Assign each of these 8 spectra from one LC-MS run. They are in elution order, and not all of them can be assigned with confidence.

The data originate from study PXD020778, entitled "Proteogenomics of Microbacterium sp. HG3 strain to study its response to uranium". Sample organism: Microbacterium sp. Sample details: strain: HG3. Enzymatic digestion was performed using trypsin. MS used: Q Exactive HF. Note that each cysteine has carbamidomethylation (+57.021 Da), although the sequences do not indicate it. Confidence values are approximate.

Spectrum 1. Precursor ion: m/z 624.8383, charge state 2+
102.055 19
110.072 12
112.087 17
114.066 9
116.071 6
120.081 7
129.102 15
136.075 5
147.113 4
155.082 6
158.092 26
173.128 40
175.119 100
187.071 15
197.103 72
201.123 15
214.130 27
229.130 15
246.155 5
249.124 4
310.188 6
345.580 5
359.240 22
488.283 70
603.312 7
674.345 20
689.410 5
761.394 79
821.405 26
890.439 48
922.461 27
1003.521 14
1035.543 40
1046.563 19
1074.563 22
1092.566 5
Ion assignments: 175.119 (y1+); 246.155 (y2+); 359.240 (y3+); 488.283 (y4+); 603.312 (y5+); 674.345 (y6+); 821.405 (y7+); 922.461 (y8+); 1035.543 (y9+); 214.130 (b2+); 761.394 (b7+); 890.439 (b8+); 1003.521 (b9+); 1074.563 (b10+); 158.092 (y1-NH3+); 229.130 (y2-NH3+); 197.103 (b2-NH3+); 310.188 (b3-NH3+); 1046.563 (a10+); 187.071 (int(AD)); 249.124 (int(TF)); 102.055 (immonium E); 112.087 (immonium R-NH3); 120.081 (immonium F)
ID: GRLTFADELAR
P(correct): 99%
PTMs: none | Explained intensity: 85% | Bonds covered: 9 of 10 | Order taken from the database: G1-R2

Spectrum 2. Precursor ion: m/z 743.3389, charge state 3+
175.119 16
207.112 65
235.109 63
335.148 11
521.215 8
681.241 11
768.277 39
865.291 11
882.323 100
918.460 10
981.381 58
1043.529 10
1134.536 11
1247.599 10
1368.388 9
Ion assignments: 175.119 (y1+); 335.148 (y2+); 521.215 (y4+); 681.241 (y5+); 768.277 (y6+); 882.323 (y7+); 981.381 (y8+); 235.109 (b2+); 1134.536 (b11+); 1247.599 (b12+); 865.291 (y7-NH3+); 207.112 (a2+)
ID: YAVGDRVGVGCLVNSCGECR
P(correct): 90%
PTMs: only the fixed ones | Explained intensity: 93% | Bonds covered: 9 of 19 | Order taken from the database: Y1-A2, V3-C11, G17-E18

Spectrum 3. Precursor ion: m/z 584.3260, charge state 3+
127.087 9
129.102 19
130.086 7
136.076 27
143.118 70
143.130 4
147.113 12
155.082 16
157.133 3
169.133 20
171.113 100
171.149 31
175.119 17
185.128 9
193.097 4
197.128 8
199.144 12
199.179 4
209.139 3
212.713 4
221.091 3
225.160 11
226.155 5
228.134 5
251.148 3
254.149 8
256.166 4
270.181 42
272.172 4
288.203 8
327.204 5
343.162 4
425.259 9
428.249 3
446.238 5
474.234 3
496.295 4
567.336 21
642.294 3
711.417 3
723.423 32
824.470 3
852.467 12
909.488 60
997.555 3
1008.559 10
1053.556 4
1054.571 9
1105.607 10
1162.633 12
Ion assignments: 175.119 (y1+); 288.203 (y2+); 425.259 (y3+); 496.295 (y4+); 567.336 (y5+); 723.423 (y7+); 852.467 (y8+); 909.488 (y9+); 1008.559 (y10+); 1105.607 (y11+); 1162.633 (y12+); 171.113 (b2+); 270.181 (b3+); 446.238 (y9-H2O++); 824.470 (b9-H2O+); 143.118 (a2+); 127.087 (int(GP-CO)); 155.082 (int(GP)); 169.133 (int(PV-CO)); 171.149 (int(VV-CO)); 193.097 (int(GY-CO)); 197.128 (int(PV)); 199.144 (int(VV)); 221.091 (int(GY)); 228.134 (int(GVA)); 251.148 (int(HL)); 254.149 (int(GPV)); 256.166 (int(VVG)); 343.162 (int(VGEG)); 136.076 (immonium Y)
ID: AVVVGYGPVGEGVAAHLR
P(correct): 99%
PTMs: none | Explained intensity: 83% | Bonds covered: 13 of 17 | Order taken from the database: A1-V2, V4-Y6, G12-V13

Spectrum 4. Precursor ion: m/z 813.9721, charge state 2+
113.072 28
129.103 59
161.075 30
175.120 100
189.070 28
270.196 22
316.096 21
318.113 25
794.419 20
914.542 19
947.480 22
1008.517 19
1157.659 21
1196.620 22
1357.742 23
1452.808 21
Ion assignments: 175.120 (y1+); 914.542 (y8+); 1157.659 (y11+); 1357.742 (y13+); 270.196 (b2+); 1452.808 (b14+)
ID: IRAESGVPIIMLTAR
P(correct): 65%
Next best: IRAESGVPILMLTAR (prob. 25%)
The I/L forms fit the peaks equally well.

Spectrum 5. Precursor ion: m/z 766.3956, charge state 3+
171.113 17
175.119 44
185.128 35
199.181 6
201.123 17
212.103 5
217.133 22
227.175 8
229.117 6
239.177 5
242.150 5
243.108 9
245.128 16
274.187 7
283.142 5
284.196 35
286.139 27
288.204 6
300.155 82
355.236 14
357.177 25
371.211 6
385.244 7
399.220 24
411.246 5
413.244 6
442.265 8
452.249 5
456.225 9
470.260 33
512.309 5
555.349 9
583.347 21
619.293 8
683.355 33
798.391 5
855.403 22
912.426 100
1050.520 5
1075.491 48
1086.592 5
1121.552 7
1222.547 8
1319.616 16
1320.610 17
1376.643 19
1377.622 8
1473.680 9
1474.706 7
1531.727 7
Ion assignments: 175.119 (y1+); 274.187 (y2+); 411.246 (y3+); 683.355 (y6+); 798.391 (y7+); 855.403 (y8+); 912.426 (y9+); 1075.491 (y10+); 1222.547 (y11+); 1319.616 (y12+); 1376.643 (y13+); 1473.680 (y14+); 185.128 (b2+); 300.155 (b3+); 413.244 (b4+); 470.260 (b5+); 583.347 (b6+); 452.249 (b5-H2O+); 385.244 (a4+); 442.265 (a5+); 555.349 (a6+); 171.113 (int(LG)); 199.181 (int(IL-CO)); 201.123 (int(DL-CO)); 212.103 (int(GPG)); 217.133 (int(PF-CO)); 227.175 (int(IL)); 229.117 (int(DL)); 242.150 (int(LAG)); 245.128 (int(PF)); 283.142 (int(AGPG)); 284.196 (int(LGI)); 286.139 (int(DLG)); 355.236 (int(GILA)); 357.177 (int(ADLG)); 399.220 (int(DLGI)); 1320.610 (y12+ iso1)
ID: LADLGILAGPGPFYGGDSGQHVR
P(correct): 99%
PTMs: none | Explained intensity: 90% | Bonds covered: 17 of 22 | Order taken from the database: L1-A2, L7-G9, S18-Q20

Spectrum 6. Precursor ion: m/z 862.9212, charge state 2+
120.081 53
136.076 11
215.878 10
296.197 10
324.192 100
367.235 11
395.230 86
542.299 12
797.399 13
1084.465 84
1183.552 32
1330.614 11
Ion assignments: 797.399 (y7+); 1084.465 (y10+); 1183.552 (y11+); 1330.614 (y12+); 324.192 (b3+); 395.230 (b4+); 542.299 (b5+); 296.197 (a3+); 367.235 (a4+); 120.081 (immonium F)
ID: [Gln->pyro-Glu]-QLVAFVGDDAFFEGAR
P(correct): 90%
PTMs: cyclisation to pyroglutamate on the N-terminus | Explained intensity: 95% | Bonds covered: 5 of 15 | Order taken from the database: Q1-V3, G7-D9, A10-R16

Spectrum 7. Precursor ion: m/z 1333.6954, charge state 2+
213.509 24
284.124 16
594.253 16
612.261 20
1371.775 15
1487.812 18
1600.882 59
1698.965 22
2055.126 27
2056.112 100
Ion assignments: 1371.775 (y13+); 1698.965 (y16+); 2055.126 (y20+); 612.261 (b7+); 594.253 (b7-H2O+); 284.124 (int(PGE))
ID: AGPGEEAPSTAVLDSGIEEGILTLIAR
P(correct): 60%

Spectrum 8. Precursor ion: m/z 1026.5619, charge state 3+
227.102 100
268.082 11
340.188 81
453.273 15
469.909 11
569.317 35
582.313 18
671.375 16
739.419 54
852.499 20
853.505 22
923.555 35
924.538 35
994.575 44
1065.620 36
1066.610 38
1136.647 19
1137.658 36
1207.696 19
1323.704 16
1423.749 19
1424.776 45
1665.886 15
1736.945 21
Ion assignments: 569.317 (y5+); 739.419 (y7+); 852.499 (y8+); 923.555 (y9+); 994.575 (y10+); 1065.620 (y11+); 1136.647 (y12+); 1207.696 (y13+); 1423.749 (y15+); 671.375 (b6+); 1323.704 (b27++); 453.273 (y9-H2O++); 227.102 (int(PE)); 340.188 (int(PEI)); 582.313 (int(PEILE)); 853.505 (y8+ iso1)
ID: ALFPEILESTQIAGALTDAAAAALGLHTGVR
P(correct): 90%
PTMs: none | Explained intensity: 72% | Bonds covered: 11 of 30 | Order taken from the database: A1-I6, L7-L16, T17-D18, G25-L26, T28-R31